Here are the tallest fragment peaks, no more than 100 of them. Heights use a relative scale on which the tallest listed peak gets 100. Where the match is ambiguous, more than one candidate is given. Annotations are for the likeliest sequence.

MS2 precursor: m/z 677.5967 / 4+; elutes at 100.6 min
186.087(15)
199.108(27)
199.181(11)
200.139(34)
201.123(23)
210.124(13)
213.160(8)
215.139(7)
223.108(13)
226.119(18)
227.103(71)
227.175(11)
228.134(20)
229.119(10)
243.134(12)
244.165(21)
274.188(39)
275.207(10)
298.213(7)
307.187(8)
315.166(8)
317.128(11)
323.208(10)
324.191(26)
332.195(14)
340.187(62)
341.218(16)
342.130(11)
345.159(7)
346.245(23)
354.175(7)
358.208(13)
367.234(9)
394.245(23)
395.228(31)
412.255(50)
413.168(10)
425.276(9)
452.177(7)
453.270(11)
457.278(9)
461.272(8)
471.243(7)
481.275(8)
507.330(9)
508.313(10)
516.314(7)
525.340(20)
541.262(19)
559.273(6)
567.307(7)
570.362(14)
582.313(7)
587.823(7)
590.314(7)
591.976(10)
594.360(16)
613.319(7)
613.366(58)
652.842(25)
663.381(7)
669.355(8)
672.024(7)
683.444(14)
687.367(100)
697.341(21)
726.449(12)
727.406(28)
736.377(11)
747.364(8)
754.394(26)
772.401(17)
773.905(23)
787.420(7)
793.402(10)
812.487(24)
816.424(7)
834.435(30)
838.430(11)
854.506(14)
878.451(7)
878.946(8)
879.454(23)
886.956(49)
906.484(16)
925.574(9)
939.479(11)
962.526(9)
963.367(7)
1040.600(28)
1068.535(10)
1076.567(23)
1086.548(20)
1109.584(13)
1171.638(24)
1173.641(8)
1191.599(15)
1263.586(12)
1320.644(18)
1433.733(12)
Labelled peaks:
a2 200.139
b2-H2O 210.124
b2 228.134
y2 275.207
internal LAL 298.213
internal DAK 315.166
b3-H2O 323.208
b3-NH3 324.191
internal PEL 340.187
b3 341.218
internal PED 342.130
internal ALC[+57.0215] 345.159
y3 346.245
b4-H2O 394.245
b4-NH3 395.228
b4 412.255
internal PEDA 413.168
internal PELL 453.270
y4 461.272
internal LLED 471.243
b5-H2O 507.330
b5-NH3 508.313
b5 525.340
internal PEDAK 541.262
internal PELLE 582.313
y5 590.314
y6-H2O 669.355
y6 687.367
internal PELLED 697.341
b7-H2O 754.394
b7 772.401
y13²⁺ 773.905
y7-H2O 816.424
y7 834.435
y14²⁺ 838.430
y15-NH3²⁺ 878.451
y15-NH3²⁺ M+1 878.946
y15²⁺ 886.956
y8 962.526
y9 1076.567
y10 1191.599
y11 1320.644
y12 1433.733
Best match: QVLALC[+57.0215]SYPELLEDNKFPEDAKK
P(correct): 0.99
Modified residues: carbamidomethylation on C6; Calculated mass: 2706.3575 Da; Share of listed intensity explained: 50%; Neutral mass: 2706.358 Da

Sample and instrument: Organism of origin: Dicentrarchus labrax. Conditions of this sample: material: liver; time: 85 days of feeding. Proteolysis: trypsin. Instrument for these spectra: Q Exactive.